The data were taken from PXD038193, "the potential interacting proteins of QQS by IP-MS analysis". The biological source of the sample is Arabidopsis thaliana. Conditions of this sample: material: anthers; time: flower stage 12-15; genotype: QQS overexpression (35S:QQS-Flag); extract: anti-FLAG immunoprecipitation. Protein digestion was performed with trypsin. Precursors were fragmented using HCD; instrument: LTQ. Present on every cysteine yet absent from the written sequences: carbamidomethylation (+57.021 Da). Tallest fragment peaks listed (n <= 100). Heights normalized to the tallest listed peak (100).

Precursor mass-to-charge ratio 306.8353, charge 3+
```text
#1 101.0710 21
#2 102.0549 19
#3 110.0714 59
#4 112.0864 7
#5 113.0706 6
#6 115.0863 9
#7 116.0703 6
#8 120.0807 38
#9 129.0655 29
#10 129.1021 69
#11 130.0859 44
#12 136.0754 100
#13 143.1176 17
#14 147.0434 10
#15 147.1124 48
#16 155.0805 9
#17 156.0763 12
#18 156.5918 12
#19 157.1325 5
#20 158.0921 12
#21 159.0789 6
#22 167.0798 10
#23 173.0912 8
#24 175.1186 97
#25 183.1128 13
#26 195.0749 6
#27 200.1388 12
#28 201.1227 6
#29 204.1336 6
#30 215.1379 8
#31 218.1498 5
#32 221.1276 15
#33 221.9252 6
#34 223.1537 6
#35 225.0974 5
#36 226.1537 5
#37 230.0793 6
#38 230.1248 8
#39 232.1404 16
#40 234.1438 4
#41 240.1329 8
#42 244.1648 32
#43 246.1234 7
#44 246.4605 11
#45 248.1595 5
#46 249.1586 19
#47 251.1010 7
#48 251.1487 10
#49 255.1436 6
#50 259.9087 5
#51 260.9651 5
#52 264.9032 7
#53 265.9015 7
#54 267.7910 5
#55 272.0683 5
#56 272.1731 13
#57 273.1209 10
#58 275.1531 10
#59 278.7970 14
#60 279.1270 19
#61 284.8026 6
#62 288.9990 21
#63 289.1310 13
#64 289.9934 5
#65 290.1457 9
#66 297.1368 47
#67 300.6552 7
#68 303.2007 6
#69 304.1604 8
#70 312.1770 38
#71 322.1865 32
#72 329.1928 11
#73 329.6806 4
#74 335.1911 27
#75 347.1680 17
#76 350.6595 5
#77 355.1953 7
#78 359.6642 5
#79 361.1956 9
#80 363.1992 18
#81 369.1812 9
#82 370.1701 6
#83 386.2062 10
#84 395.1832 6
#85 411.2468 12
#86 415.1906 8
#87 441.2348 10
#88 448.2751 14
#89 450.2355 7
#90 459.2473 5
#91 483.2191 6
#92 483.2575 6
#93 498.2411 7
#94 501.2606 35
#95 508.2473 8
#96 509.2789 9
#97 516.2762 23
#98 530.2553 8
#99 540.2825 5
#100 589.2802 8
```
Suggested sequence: HLQEVHR
Match confidence: 98%
Elemental formula: C39H63N15O11 | Theoretical neutral mass: 917.4831 Da | Precursor mass error: +1.0 ppm | Cleavages seen: 5 of 6 | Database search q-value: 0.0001
Assigned peaks:
ion	m/z
y1	175.1186
Imm-H	110.0714
y2	312.1770
Imm-Q	101.0710
Imm-E	102.0549
y2(2+)	156.5918
y1-17	158.0921
y3	411.2468
b2	251.1487
b3-18	361.1956
b5(2+)	304.1604
b4	508.2473
Imm-R-17	112.0864
a2	223.1537
y4	540.2825